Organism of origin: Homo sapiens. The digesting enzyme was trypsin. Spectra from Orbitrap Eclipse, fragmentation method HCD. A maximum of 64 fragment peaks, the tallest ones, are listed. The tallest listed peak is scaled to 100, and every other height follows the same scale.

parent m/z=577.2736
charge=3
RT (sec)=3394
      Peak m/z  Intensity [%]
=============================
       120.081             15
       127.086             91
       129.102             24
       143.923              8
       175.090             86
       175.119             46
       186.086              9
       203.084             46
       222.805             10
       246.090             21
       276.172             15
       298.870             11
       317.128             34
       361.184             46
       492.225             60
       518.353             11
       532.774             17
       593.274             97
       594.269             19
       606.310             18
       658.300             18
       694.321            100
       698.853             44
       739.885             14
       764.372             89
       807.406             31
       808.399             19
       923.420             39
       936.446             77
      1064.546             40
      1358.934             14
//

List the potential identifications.
AMMNAFKEITTMADR
P(correct): 99%

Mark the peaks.
120.08 (imm. F) | 175.09 (a2) | 175.12 (y1) | 186.09 (int NA) | 203.08 (b2) | 246.09 (int MN) | 276.17 (int FK) | 317.13 (int MNA) | 361.18 (y3) | 492.23 (y4) | 532.77 (y9^2+) | 593.27 (y5) | 606.31 (y10^2+) | 694.32 (y6) | 698.85 (y12^2+) | 764.37 (y13^2+) | 807.41 (y7) | 923.42 (b8) | 936.45 (y8) | 1064.55 (y9)

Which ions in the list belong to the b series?
b2 and b8.